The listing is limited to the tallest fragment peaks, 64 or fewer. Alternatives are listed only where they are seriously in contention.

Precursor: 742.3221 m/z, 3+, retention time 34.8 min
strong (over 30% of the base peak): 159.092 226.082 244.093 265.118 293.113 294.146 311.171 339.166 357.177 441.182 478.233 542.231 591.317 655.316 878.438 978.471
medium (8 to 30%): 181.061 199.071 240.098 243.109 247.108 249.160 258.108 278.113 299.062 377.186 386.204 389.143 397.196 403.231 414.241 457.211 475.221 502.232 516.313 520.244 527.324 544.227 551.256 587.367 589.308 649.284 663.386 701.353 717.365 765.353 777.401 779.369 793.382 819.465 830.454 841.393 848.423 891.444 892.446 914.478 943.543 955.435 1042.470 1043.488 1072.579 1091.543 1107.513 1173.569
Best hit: ENIYEYNQESNWLTM(ox)M(ox)K, high, 99%
Theoretical neutral mass: 2223.9453 Da
Precursor error: -0.4 ppm
Bond coverage: 11 of 16
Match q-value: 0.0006
Protein's organism: Drosophila melanogaster
Precursor neutral mass: 2223.944 Da
Fragment assignments:
* 159.09 = imm W
* 226.08 = b2-H2O
* 244.09 = b2
* 294.15 = y2
* 339.17 = b3-H2O
* 357.18 = b3
* 377.19 = y3-CH4SO
* 441.18 = y3
* 478.23 = y4-CH4SO
* 502.23 = b4-H2O
* 520.24 = b4
* 542.23 = y4
* 591.32 = y5-CH4SO
* 649.28 = b5
* 655.32 = y5
* 777.40 = y6-CH4SO
* 841.39 = y6
* 891.44 = y7-CH4SO
* 955.44 = y7
* 978.47 = y8-CH4SO
* 1042.47 = y8
* 1107.51 = y9-CH4SO

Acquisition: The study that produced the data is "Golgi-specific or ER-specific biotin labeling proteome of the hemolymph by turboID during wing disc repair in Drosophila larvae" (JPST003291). Sample origin: Drosophila melanogaster. Sample conditions: material: larval hemolymph; genotype: fat body Mgat2-V5-TurboID (Golgi-targeted); treatment: wing disc ablation. The peptides come from proteins digested with trypsin. Spectra were acquired by HCD fragmentation; the instrument was Q Exactive.